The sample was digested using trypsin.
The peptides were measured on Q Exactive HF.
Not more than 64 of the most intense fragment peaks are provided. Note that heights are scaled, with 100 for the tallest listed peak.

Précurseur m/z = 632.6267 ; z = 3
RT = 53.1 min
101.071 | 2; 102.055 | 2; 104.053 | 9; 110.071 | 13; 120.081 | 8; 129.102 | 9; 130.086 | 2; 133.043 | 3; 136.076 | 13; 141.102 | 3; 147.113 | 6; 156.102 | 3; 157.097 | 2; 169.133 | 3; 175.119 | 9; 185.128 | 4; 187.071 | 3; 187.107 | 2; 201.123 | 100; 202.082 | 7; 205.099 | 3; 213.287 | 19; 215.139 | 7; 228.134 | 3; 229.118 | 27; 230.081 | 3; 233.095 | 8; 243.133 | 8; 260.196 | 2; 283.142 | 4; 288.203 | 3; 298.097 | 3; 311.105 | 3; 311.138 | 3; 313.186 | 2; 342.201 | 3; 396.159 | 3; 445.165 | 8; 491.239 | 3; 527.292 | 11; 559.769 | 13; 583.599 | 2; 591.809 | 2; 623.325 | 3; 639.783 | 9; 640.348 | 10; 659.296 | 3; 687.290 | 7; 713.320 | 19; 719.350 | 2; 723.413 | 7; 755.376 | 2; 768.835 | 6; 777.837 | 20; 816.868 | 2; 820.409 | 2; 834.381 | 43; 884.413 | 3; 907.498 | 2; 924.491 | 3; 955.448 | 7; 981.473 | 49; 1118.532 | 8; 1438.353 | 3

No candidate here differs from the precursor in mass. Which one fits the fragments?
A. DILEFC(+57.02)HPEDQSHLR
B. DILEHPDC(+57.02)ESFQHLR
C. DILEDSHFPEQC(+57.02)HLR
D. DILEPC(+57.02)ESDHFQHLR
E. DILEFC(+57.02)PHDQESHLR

Select A (DILEFC(+57.02)HPEDQSHLR). Series b and y, matched ions: 15 for A, 7 for B, 7 for C, 7 for D and 11 for E.

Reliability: 99%
Identified fragments: y1 175.12; y2 288.20; y5 640.35; y6 755.38; y7 884.41; y8 981.47; y8^2+ 491.24; y9 1118.53; y9^2+ 559.77; y10^2+ 639.78; y11^2+ 713.32; y12^2+ 777.84; y13^2+ 834.38; b2 229.12; b3 342.20; y5-17 623.33; y12-18^2+ 768.84; a2 201.12; internal LE-28 215.14; internal LE 243.13; internal C(+57.02)H 298.10; internal FC(+57.02)H 445.17; imm(Q) 101.07; imm(E) 102.06; imm(H) 110.07; imm(F) 120.08; imm(C(cam)) 133.04